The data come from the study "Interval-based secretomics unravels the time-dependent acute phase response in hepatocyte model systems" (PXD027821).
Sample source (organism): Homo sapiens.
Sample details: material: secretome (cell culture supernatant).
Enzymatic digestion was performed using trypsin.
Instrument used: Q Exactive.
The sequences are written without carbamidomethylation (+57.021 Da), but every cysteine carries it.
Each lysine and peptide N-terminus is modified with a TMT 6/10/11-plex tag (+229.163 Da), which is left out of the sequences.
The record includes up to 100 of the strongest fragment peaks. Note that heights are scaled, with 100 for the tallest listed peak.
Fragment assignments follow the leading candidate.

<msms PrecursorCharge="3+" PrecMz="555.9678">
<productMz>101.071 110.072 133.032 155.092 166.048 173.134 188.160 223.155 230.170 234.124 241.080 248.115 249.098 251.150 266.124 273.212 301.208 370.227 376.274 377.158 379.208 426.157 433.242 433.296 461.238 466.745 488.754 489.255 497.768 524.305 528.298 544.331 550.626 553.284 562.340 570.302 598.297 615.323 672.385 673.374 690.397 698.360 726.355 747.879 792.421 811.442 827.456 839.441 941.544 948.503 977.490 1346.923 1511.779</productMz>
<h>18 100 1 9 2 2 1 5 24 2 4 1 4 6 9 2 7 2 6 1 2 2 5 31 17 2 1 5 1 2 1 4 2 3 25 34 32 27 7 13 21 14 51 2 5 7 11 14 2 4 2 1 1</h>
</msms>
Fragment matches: y1 (376.27), y2 (433.30), y3 (562.34), y4 (690.40), y5 (827.46), b1 (301.21), b2 (461.24), b3 (598.30), b4 (726.36), b5 (839.44), b6²⁺ (488.75), y3-H2O (544.33), y4-H2O (672.39), y4-NH3 (673.37), a1 (273.21), a2 (433.24), a3 (570.30), a4 (698.36), a5 (811.44), internal LH-CO (223.16), internal LH (251.15), internal HQ (266.12), internal HQL (379.21), internal CHQ (426.16), imm Q (101.07), imm H (110.07), tag ion (230.17)
Sequence: ACHQLHQEGK - secure
Mods: only the fixed ones
Chemical formula: C65[13C]8H118N20[15N]2O20S
Monoisotopic mass: 1664.8823 Da
Explained intensity: 84%
Backbone bonds with an ion: 9 of 9
Stretches of unproven order: none